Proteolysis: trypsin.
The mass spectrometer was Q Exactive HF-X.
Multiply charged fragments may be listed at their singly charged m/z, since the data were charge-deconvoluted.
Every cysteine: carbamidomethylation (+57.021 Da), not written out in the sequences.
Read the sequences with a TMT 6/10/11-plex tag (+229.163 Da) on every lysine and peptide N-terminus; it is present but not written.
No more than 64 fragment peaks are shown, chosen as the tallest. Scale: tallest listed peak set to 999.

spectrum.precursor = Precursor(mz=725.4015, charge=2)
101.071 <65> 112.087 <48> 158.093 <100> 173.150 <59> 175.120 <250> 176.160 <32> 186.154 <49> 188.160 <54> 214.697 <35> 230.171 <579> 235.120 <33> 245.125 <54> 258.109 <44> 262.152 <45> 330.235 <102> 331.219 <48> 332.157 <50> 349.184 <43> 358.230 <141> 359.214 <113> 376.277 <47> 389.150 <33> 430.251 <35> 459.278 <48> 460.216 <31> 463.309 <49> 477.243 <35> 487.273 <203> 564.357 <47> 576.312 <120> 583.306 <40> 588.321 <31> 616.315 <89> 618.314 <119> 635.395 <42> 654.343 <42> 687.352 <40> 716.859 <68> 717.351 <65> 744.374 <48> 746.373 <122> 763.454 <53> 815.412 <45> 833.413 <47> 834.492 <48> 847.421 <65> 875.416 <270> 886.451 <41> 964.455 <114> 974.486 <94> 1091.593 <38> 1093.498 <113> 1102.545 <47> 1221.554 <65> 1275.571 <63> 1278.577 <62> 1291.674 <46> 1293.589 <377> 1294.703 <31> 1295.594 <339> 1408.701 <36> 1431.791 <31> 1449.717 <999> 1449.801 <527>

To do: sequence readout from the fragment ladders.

A neutral mass of 1448.788 Da follows from the precursor at m/z 725.4015 with charge 2+.

Reading from the C-terminal end, the y series starts at water plus a proton (19.018):
y1 376.277: +357.259 = K(+229.16)
y2 463.309: +87.032 = S
y3 564.357: +101.048 = T
y4 635.395: +71.038 = A
y ion 763.454: +128.059 = tentatively Q, or A + G, order unknown
y ion 834.492: +71.038 = A
y ion 1091.593: +257.101 = tentatively A + W, or C(+57.02) + P, or E + Q, order unknown
Step from the final y ion to the whole peptide (MH+): 358.20 = E with the terminal +229.16

b ions: N-terminus first, starting mass one proton (1.007):
b1 359.214: +358.207 = E with the terminal +229.16
b2 430.251: +71.037 = A
b3 487.273: +57.022 = G
b4 616.315: +129.042 = E
b5 687.352: +71.037 = A
b6 744.374: +57.022 = G
b7 815.412: +71.038 = A
b8 886.451: +71.039 = A
From the final b ion to the whole peptide (MH+ minus water): 545.33 = a stretch that the mass alone does not identify

The spectrum matches EAGEAGAATSK, whose calculated mass is 1448.788 Da.

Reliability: 99%
Ion assignments: 376.277 y1+, 463.309 y2+, 564.357 y3+, 635.395 y4+, 763.454 y6+, 834.492 y7+, 1091.593 y10+, 359.214 b1+, 430.251 b2+, 487.273 b3+, 616.315 b4+, 687.352 b5+, 744.374 b6+, 815.412 b7+, 886.451 b8+, 331.219 a1+, 459.278 a3+, 588.321 a4+, 1449.801 p+, 230.171 cleaved tag